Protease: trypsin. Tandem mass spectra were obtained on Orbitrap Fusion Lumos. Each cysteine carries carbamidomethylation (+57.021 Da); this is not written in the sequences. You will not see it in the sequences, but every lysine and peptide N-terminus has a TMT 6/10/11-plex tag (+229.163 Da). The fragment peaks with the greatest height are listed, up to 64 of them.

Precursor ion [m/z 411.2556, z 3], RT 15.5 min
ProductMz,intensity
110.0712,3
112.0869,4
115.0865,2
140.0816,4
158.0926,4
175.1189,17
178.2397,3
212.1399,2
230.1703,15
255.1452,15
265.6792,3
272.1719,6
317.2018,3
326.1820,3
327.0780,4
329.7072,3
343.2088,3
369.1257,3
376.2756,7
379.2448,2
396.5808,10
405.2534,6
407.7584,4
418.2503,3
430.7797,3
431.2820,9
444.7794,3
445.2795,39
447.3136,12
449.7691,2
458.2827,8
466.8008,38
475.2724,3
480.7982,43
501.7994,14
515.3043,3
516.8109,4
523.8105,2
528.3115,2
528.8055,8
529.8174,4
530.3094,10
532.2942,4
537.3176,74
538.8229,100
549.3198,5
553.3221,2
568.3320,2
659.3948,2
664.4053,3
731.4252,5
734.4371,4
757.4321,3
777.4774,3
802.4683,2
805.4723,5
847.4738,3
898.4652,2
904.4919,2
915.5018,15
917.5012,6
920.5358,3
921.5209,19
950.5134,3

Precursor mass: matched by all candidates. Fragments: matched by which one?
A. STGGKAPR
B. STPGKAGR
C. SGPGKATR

Option A: STGGKAPR. Looking at matched b and y ions, we get 12 for A, 6 for B and 3 for C.

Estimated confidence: 99%
Labelled peaks:
  112.0869 imm R-NH3
  158.0926 y1-NH3
  175.1189 y1
  230.1703 cleaved tag
  255.1452 y2-NH3
  272.1719 y2
  317.2018 b1
  326.1820 y3-NH3
  343.2088 y3
  379.2448 y5++
  405.2534 p-H2O+++
  407.7584 y6++
  418.2503 b2
  445.2795 b5++
  449.7691 y7-NH3++
  458.2827 y7++
  475.2724 b3
  480.7982 b6++
  532.2942 b4